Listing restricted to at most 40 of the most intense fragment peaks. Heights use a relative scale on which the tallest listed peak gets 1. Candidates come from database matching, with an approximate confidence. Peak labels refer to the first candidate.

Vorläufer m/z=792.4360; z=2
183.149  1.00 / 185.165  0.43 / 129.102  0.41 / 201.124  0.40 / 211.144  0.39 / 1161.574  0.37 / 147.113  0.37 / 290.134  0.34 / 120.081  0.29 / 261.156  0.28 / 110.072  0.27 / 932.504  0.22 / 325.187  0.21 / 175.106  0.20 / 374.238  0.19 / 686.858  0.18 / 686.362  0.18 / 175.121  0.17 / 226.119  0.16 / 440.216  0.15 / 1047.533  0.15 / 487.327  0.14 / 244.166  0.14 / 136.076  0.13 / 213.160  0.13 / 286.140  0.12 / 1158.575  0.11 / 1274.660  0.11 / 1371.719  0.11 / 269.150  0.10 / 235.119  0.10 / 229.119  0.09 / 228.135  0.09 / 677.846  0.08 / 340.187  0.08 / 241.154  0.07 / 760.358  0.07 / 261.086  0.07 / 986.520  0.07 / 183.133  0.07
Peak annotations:
ion	m/z
y1 +K	147.113
y2 +N	261.156
y3 +L	374.238
y4 +L	487.327
y9	932.504
y10 +D	1047.533
y11 +N	1161.574
y12 +L	1274.660
y13 +P	1371.719
y13^2	686.362
b2 +LV	213.160
y1-18	129.102
y13-17^2	677.846
a2	185.165
internal-PLN	325.187
internal-PLND	440.216
y13^2 isotope	686.858
Top candidate: LVPLNDGGTTELLNK (99%)
PTMs: none; Chemical formula: C69H118N18O24; Theoretical neutral mass: 1582.8566 Da; Precursor mass error: +0.5 ppm; Explained intensity: 45%; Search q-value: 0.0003; Species: Canis lupus

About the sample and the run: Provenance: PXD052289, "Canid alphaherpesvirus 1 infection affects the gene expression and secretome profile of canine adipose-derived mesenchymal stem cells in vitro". Source species: Canis lupus familiaris. The digest was prepared with trypsin. Which instrument? Q Exactive Plus.